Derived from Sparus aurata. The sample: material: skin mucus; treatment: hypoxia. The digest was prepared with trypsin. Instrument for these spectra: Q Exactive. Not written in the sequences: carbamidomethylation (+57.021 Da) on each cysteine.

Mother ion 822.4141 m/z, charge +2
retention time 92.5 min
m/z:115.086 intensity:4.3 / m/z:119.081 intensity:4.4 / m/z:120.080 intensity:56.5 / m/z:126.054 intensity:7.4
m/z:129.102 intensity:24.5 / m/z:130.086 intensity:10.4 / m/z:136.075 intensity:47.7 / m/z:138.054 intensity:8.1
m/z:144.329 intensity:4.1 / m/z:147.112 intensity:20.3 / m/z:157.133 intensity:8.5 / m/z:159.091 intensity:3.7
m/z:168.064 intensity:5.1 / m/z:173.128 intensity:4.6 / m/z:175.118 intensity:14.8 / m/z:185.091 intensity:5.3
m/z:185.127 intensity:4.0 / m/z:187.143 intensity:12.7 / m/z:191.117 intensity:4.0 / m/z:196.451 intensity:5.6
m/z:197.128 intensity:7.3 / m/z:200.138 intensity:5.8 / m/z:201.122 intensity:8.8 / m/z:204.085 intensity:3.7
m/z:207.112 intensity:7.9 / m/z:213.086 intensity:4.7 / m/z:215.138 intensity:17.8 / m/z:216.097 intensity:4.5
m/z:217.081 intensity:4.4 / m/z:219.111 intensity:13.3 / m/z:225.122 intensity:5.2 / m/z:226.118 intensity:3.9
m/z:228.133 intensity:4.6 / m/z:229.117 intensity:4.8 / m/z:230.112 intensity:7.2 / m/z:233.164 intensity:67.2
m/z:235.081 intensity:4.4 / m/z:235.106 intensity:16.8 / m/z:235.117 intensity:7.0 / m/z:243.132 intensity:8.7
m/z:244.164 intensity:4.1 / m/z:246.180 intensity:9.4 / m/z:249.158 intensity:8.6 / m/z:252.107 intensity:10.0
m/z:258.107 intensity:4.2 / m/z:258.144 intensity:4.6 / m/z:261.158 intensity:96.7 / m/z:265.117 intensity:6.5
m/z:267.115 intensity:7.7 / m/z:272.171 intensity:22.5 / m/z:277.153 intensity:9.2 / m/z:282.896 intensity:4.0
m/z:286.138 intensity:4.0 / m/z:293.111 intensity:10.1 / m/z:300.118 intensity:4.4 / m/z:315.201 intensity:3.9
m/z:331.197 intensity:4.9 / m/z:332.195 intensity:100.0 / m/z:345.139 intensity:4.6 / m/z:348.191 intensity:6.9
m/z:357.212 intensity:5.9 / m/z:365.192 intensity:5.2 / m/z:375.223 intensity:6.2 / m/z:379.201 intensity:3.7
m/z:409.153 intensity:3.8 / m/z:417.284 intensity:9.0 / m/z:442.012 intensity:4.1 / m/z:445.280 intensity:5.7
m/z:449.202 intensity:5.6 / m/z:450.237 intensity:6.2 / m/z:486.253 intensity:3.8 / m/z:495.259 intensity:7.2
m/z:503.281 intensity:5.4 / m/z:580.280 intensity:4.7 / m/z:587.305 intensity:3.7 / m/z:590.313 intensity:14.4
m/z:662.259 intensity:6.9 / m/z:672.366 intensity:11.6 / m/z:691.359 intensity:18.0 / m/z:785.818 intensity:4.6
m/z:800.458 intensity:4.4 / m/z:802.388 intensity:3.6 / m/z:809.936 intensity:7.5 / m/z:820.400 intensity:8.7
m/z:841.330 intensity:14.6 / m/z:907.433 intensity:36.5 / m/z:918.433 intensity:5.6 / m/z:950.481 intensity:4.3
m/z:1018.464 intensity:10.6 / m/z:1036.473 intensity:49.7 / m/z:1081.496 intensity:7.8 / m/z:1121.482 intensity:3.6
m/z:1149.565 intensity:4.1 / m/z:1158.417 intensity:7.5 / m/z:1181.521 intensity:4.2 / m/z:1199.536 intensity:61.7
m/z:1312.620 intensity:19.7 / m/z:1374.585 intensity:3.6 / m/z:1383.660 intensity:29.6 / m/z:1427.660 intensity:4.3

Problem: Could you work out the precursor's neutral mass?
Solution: 1642.814 Da, from (m/z − 1.00728) × 2.

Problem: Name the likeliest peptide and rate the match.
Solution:
1) LFALYESETSQEVK 99%

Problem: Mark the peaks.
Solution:
mz,ion
332.195,b3
261.158,b2
233.164,a2
1199.536,y10
120.080,imm. F
1036.473,y9
136.075,imm. Y
907.433,y8
1383.660,y12
129.102,y1-H2O
147.112,y1
1312.620,y11
691.359,y6
590.313,y5
219.111,int(FA)
1018.464,y9-H2O
130.086,y1-NH3
293.111,int(YE)
246.180,y2
277.153,int(LY)
417.284,a4
201.122,int(EV-CO)
820.400,y7
249.158,int(LY-CO)
157.133,int(AL-CO)
495.259,int(FALY)
230.112,int(QE-CO)
348.191,int(ALY)
265.117,int(YE-CO)
375.223,y3
357.212,y3-H2O
445.280,b4
503.281,y4
229.117,int(EV)
345.139,int(SQE)
216.097,int(SQ)
217.081,int(ES)
1181.521,y10-H2O
258.107,int(QE)
191.117,int(FA-CO)
185.127,int(AL)
486.253,y4-NH3
802.388,y7-H2O

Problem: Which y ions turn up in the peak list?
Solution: y1, y2, y3, y4, y5, y6, y7, y8, y9, y10, y11 and y12.